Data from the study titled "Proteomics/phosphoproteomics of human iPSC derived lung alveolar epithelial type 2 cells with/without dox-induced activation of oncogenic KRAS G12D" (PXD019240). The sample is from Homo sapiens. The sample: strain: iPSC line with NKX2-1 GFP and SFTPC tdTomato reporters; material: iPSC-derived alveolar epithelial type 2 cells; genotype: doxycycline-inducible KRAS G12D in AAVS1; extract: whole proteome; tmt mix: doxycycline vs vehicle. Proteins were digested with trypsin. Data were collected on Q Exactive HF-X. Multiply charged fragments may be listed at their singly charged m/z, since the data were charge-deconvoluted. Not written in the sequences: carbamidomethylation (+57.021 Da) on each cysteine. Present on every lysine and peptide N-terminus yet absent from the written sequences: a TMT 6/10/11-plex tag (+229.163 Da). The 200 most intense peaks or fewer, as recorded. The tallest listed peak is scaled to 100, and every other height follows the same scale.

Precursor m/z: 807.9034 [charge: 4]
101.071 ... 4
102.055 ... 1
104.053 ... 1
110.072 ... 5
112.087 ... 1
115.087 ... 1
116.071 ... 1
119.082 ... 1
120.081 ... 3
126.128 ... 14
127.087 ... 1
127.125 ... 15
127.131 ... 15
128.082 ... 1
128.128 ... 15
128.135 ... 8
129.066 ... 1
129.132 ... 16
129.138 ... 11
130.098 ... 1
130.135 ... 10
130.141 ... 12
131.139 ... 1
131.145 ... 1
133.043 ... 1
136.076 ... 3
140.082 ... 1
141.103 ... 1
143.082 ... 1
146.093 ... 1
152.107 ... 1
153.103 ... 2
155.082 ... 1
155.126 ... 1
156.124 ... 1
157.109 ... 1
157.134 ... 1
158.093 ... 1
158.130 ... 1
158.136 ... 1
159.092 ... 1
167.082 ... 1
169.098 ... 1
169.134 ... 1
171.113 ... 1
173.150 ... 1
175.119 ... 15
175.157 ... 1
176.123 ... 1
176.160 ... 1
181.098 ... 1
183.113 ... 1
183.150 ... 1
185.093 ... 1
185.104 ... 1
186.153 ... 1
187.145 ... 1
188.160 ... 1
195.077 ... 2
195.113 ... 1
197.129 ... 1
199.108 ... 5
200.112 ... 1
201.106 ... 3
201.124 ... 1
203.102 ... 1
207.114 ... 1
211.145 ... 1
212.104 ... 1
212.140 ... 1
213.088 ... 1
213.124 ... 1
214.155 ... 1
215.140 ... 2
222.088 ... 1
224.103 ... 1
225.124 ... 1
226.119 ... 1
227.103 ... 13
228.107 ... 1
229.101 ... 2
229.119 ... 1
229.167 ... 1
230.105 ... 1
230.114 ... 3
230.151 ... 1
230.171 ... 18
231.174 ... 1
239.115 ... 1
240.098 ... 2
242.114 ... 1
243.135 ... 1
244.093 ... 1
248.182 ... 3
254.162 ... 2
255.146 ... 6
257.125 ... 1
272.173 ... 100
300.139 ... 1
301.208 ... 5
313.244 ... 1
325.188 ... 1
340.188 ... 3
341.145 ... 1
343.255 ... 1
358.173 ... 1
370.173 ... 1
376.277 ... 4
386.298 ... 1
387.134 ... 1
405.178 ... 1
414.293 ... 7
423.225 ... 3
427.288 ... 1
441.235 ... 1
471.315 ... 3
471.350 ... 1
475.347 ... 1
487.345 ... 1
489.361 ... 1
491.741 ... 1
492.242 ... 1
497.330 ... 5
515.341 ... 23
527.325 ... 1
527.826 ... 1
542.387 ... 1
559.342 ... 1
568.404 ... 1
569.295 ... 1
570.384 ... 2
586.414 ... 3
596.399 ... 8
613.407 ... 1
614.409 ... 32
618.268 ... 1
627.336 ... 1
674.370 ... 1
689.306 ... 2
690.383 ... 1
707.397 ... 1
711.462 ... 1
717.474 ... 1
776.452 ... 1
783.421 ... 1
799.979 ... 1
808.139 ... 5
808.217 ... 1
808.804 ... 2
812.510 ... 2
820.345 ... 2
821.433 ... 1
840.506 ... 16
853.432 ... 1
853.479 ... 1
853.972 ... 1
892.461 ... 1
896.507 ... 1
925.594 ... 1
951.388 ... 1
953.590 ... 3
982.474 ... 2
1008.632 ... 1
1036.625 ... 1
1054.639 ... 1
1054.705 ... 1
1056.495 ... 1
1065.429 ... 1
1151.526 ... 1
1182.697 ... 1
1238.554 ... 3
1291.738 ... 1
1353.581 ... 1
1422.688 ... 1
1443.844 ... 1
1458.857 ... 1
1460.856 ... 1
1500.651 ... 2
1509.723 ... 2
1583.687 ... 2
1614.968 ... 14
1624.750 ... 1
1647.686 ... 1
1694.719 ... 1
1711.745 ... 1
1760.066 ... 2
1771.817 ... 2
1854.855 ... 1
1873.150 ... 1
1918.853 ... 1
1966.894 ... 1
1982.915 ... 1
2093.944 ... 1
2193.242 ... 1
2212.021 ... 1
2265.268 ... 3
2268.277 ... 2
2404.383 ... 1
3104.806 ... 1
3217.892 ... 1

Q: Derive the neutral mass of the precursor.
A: 3227.584 Da, calculated as (m/z − 1.00728) × 4.

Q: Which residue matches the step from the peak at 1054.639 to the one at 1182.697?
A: The observed gap, 128.058, agrees with the residue mass of glutamine (Q), 128.059.

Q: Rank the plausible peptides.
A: ALTVPELTQQM[+15.9949]FDSKNMMAACDPR, confident, 99%

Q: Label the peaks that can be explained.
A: y1 = 175.119, y2 = 272.173, y5 = 618.268, y6 = 689.306, y7 = 820.345, y8 = 951.388, y9 = 1065.429, y10 = 1422.688, y11 = 1509.723, y12 = 1624.750, y13 = 1771.817, y14 = 1918.853, b1 = 301.208, b2 = 414.293, b3 = 515.341, b4 = 614.409, b5 = 711.462, b6 = 840.506, b7 = 953.590, b8 = 1054.639, b9 = 1182.697, y1-H2O = 157.109, y1-NH3 = 158.093, y2-H2O = 254.162, y2-NH3 = 255.146, y3-NH3 = 370.173, y14-CH4SO = 1854.855, y15-CH4SO = 1982.915, y17-CH4SO = 2212.021, b3-H2O = 497.330, b4-H2O = 596.399, b8-H2O = 1036.625, a2 = 386.298, a3 = 487.345, a4 = 586.414, a6 = 812.510, a7 = 925.594, AA-CO internal = 115.087, AA internal = 143.082, VP-CO internal = 169.134, TV-H2O internal = 183.113, DP-CO internal = 185.093, LT-CO internal = 187.145, VP internal = 197.129, PE-CO internal = 199.108, TV internal = 201.124, TQ-H2O internal = 212.104, DP internal = 213.088, LT internal = 215.140, EL-H2O internal = 225.124, PE internal = 227.103, TQ internal = 230.114, EL internal = 243.135, QQ internal = 257.125, PEL internal = 340.188, TQQ internal = 358.173, PELT internal = 441.235, SKN internal = 559.342, PELTQ internal = 569.295, DSKN internal = 674.370, SKNM internal = 690.383, FDSK internal = 707.397, immonium Q = 101.071, immonium E = 102.055, immonium M = 104.053, immonium R-NH3 = 112.087, immonium F = 120.081, immonium C(cam) = 133.043, whole tag = 230.171, tag reporter = 126.128, tag reporter = 127.125, tag reporter = 127.131, tag reporter = 128.128, tag reporter = 128.135, tag reporter = 129.132, tag reporter = 129.138, tag reporter = 130.135, tag reporter = 130.141, tag reporter = 131.139, tag reporter = 131.145, y1 13C = 176.123, PE-CO internal 13C = 200.112, PE internal 13C = 228.107, whole tag 13C = 231.174

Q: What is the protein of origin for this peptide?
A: Tubulin beta-2A chain (TUBB2A, Q13885), residues 283 to 306 (shared; other genes: 1).

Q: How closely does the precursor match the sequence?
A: Since the calculated m/z is 807.9036, the error works out to -0.2 ppm.

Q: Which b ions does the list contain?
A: b1, b2, b3, b4, b5, b6, b7, b8 and b9.

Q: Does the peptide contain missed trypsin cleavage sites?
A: Number missed: 1, directly after K15.